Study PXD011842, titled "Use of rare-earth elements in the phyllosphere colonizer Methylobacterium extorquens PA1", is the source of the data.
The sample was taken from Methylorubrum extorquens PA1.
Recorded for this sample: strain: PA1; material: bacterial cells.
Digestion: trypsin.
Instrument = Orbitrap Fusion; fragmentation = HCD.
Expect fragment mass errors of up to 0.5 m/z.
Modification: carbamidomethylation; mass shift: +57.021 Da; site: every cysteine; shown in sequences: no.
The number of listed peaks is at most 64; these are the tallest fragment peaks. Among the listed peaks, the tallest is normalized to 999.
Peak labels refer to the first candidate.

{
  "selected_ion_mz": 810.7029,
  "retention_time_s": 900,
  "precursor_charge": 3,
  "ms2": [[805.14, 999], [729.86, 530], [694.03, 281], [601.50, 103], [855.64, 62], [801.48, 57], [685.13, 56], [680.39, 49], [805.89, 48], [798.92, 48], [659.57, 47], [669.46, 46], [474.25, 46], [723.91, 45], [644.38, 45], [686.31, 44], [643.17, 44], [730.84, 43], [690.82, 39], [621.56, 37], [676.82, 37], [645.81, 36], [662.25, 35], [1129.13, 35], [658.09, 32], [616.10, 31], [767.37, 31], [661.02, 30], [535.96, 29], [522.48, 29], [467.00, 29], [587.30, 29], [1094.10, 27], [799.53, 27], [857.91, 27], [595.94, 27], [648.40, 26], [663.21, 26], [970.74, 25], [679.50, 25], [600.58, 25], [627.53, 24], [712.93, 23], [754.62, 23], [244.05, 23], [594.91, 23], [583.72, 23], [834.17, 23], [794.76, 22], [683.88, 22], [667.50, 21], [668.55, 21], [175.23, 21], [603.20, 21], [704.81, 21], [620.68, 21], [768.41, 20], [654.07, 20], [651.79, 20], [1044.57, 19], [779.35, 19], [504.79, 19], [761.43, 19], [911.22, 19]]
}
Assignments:
| m/z | ion |
|---|---|
| 175.23 | y1 |
| 474.25 | y4 |
| 587.30 | y10^2 |
| 1094.10 | y19^2 |
| 729.86 | y19^3 |
| 244.05 | b2 |
| 801.48 | b7 |
| 694.03 | y12^2 or b12^2 |
| 805.14 | precursor-H2O^3 |
Sequences that fit:
1. QDFGQQPQDGRENQGRDNQGR (probable)
Mods: none
Molecular formula: C95H148N38O38
Calculated mass: 2429.0817 Da
Precursor mass error: +2.1 ppm
Matched intensity: 53%
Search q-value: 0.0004
From protein: DUF4167 domain-containing protein (KEC54_04780, A0AAX3WKI0)
Location: 231-251
Organism: Methylorubrum extorquens
Observed mass: 2429.087 Da
Stretches of unproven order: Q1-D2, F3-P7, Q8-R11, E12-D17, N18-G20